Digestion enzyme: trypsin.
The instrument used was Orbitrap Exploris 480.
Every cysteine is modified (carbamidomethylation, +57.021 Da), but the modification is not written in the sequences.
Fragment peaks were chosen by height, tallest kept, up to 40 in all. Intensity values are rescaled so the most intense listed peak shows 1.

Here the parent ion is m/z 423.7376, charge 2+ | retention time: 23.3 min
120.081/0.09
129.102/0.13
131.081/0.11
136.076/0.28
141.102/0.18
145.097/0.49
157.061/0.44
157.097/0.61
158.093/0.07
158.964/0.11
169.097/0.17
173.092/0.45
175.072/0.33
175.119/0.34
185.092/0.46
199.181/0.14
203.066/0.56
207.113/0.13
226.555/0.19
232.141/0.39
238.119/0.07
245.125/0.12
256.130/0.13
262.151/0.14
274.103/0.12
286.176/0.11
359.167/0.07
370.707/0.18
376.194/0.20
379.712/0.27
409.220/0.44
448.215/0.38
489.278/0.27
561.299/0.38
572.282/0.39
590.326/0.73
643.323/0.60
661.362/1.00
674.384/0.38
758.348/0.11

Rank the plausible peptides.
TALITDGR, confident

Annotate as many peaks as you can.
* 175.119 = y1+
* 232.141 = y2+
* 448.215 = y4+
* 561.299 = y5+
* 674.384 = y6+
* 173.092 = b2+
* 286.176 = b3+
* 158.093 = y1-NH3+
* 145.097 = a2+
Probably mixed in: SDAYFSR, charge 2, m/z 423.19; its peaks: b2+ 203.066, y2+ 262.151, b3+ 274.103, y3+ 409.220, y4+ 572.282, y5+ 643.323, y6+ 758.348